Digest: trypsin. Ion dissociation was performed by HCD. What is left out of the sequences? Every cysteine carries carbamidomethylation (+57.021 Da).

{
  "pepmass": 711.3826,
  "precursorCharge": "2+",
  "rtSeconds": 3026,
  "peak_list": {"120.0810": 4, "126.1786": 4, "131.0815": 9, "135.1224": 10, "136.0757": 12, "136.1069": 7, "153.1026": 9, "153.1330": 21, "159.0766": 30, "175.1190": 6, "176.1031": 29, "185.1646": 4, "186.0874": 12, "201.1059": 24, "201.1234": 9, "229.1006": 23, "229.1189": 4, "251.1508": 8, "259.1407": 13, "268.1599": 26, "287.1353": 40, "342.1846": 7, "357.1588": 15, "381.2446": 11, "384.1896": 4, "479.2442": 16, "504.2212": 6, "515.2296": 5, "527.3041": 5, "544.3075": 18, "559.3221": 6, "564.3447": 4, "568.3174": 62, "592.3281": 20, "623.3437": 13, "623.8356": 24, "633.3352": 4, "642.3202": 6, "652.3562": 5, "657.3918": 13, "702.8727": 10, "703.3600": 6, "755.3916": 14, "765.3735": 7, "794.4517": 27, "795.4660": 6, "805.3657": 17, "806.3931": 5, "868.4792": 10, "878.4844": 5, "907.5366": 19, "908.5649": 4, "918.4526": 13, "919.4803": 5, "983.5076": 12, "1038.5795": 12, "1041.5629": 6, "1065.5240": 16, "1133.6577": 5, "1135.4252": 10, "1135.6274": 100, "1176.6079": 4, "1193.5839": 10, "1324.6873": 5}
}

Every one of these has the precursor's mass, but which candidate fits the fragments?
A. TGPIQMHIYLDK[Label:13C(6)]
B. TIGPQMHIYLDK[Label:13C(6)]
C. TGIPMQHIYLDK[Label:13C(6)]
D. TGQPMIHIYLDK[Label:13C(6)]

(D)

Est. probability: 99%
Peak assignments:
  153.1330 y1
  268.1599 y2
  381.2446 y3
  544.3075 y4
  657.3918 y5
  794.4517 y6
  907.5366 y7
  1038.5795 y8
  1135.6274 y9
  568.3174 y9++
  159.0766 b2
  287.1353 b3
  384.1896 b4
  515.2296 b5
  765.3735 b7
  135.1224 y1-H2O
  136.1069 y1-NH3
  623.3437 y10-H2O++
  623.8356 y10-NH3++
  131.0815 a2
  259.1407 a3
  702.8727 p-NH3++
  186.0874 GQ internal
  201.1059 PM-CO internal
  201.1234 LD-CO internal
  229.1006 PM internal
  229.1189 LD internal
  251.1508 IH internal
  342.1846 PMI internal
  357.1588 QPM internal
  479.2442 PMIH internal
  527.3041 IHIY internal
  592.3281 PMIHI internal
  755.3916 PMIHIY internal
  136.0757 Y immonium
  795.4660 y6 M+1